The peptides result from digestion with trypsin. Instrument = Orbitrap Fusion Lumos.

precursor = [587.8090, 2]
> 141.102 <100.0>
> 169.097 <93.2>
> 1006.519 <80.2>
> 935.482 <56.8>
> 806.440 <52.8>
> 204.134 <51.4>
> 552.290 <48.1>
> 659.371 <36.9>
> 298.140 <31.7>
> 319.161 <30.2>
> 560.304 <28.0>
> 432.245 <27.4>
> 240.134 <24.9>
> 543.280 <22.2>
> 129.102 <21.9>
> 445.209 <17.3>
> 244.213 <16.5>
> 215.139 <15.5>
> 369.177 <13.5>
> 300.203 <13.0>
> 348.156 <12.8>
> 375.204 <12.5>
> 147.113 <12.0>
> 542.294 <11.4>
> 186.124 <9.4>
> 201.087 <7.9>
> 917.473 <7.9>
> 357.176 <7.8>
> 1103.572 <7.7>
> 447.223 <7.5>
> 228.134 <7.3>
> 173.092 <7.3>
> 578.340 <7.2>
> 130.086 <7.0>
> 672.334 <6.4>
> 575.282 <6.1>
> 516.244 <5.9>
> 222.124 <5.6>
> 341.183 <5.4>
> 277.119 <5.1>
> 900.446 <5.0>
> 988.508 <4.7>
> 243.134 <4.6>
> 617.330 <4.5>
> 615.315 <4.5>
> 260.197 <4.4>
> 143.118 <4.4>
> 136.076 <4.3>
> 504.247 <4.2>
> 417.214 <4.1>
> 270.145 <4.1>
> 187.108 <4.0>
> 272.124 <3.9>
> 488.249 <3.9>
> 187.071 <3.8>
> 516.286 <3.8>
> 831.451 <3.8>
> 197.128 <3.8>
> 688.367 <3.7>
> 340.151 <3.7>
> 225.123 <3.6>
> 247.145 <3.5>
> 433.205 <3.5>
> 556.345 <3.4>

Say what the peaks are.
y1 147.113; y2 204.134; y3 319.161; y4 432.245; y5 560.304; y6 659.371; y7 806.440; y8 935.482; y9 1006.519; y10 1103.572; y10++ 552.290; b2 169.097; b3 240.134; b4 369.177; b5 516.244; b6 615.315; y1-H2O 129.102; y1-NH3 130.086; y2-H2O 186.124; y2-NH3 187.108; y5-H2O 542.294; y5-NH3 543.280; y8-H2O 917.473; y9-H2O 988.508; b3-H2O 222.124; a2 141.102; a4 341.183; a5 488.249; internal-AE-CO 173.092; internal-AE 201.087; internal-VQ 228.134; internal-FV 247.145; internal-EF 277.119; internal-PAE 298.140; internal-AEF 348.156; internal-QID 357.176; internal-FVQ 375.204; internal-PAEF 445.209; internal-AEFV 447.223; internal-EFVQ 504.247; internal-PAEFVQ 672.334

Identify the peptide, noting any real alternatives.
APAEFVQIDGK
Chance of being right: 0.99

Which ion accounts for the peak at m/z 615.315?
m/z 615.315 = b6; the first 6 residues (APAEFV), charge 1+.

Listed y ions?
y1, y2, y3, y4, y5, y6, y7, y8, y9 and y10.

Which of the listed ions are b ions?
b2, b3, b4, b5 and b6.

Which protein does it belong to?
pyruvate dehydrogenase (NADP(+)) (EHI_051060, C4LTX6), residues 711 to 721.